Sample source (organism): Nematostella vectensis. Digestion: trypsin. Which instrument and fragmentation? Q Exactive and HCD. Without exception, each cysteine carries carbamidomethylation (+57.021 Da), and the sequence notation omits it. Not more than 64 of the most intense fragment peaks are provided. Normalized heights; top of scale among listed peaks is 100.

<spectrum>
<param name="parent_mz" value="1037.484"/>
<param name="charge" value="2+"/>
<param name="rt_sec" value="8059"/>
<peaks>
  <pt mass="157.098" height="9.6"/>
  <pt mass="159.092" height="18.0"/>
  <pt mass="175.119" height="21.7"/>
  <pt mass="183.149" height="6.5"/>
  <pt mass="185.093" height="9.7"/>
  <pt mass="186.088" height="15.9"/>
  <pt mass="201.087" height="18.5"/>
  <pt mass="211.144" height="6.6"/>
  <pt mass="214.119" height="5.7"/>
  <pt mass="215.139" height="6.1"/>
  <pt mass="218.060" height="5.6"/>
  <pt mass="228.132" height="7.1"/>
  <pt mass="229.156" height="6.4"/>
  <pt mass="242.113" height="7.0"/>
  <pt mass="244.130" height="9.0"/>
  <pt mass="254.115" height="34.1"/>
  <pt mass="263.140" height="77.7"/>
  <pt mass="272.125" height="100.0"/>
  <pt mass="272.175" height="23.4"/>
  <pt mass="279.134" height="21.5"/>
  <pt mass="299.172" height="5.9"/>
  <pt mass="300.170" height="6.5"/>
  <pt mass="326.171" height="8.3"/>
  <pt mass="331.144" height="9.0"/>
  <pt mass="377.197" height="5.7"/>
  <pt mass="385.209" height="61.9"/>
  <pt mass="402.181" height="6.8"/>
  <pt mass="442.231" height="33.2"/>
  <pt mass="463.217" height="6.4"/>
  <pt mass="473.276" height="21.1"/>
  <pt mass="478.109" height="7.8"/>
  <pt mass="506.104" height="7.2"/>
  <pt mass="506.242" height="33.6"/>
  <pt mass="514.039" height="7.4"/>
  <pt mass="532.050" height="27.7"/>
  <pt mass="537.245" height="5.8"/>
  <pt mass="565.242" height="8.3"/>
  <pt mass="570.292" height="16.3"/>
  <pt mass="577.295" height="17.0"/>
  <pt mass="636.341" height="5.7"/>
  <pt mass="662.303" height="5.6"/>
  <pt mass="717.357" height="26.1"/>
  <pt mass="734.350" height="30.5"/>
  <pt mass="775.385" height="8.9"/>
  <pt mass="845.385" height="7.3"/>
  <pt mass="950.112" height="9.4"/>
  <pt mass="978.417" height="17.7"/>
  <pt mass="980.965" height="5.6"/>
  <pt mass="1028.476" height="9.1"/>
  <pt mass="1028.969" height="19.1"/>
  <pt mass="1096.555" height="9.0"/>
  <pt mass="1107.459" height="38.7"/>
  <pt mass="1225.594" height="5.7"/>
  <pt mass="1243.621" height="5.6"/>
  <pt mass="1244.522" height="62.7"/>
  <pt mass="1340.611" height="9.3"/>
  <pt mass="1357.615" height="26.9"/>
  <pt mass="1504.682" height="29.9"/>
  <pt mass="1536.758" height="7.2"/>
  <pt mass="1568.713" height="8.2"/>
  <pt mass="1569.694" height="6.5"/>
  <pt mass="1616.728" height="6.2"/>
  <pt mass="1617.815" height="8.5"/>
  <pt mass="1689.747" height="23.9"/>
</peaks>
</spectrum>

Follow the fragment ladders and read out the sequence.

The precursor at m/z 1037.484 with charge 2+ has a neutral mass of 2072.953 Da.

With water plus a proton (19.018) as the starting point, the y ladder from the C-terminus reads:
y1 175.119: +156.101 = R
y3 377.197: +202.078 = a gap (could be A + M, or D + S, or T + T, in either order)
y4 506.242: +129.045 = E
y6 734.350: +228.108 = a gap (could be D + L/I, or E + V, or M + P, in either order)
y8 978.417: +244.067 = a gap (could be D + E, in either order)
y9 1107.459: +129.042 = E
y10 1244.522: +137.063 = H
y11 1357.615: +113.093 = L/I
y12 1504.682: +147.067 = F
y14 1689.747: +185.065 = a gap (could be A + N, or G + Q, in either order)
Final y -> MH+: 384.21 = a gap that this step does not resolve

Take a proton (1.007) as the start and read the b series from the N-terminus:
b2 201.087: +200.080 = a gap (could be A + E, in either order)
b3 272.125: +71.038 = A
b4 385.209: +113.084 = L/I
b5 442.231: +57.022 = G
b6 570.292: +128.061 = Q
b7 717.357: +147.065 = F
b? 1096.555: +379.198 = a gap that this step does not resolve
b? 1225.594: +129.039 = E
b? 1340.611: +115.017 = D
b? 1568.713: +228.102 = a gap (could be D + L/I, or E + V, or M + P, or N + N, in either order)

From these steps alone: <gap 200.080>ALGQFLHEED<gap 228.102>E<gap 202.078>R. Any L could be I.

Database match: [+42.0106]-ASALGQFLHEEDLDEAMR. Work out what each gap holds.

Gap 200.080 -> [+42.0106]-AS (200.080)
Gap 228.102 -> LD (228.111)
Gap 202.078 -> AM (202.078)
Calculated mass 2072.947 Da; observed 2072.953 Da.

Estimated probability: 0.99
Annotation: 175.12 (y1), 186.09 (int GQ), 201.09 (b2), 244.13 (a3), 254.12 (b3-H2O), 272.13 (b3), 299.17 (int LGQ), 377.20 (y3), 385.21 (b4), 442.23 (b5), 506.24 (y4), 570.29 (b6), 662.30 (b12-NH3²⁺), 717.36 (b7), 734.35 (y6), 845.39 (y14²⁺), 978.42 (y8), 980.97 (y17²⁺), 1028.48 (parent-H2O²⁺), 1028.97 (parent-NH3²⁺), 1096.56 (b10), 1107.46 (y9), 1225.59 (b11), 1244.52 (y10), 1340.61 (b12), 1357.62 (y11), 1504.68 (y12), 1568.71 (b14), 1689.75 (y14)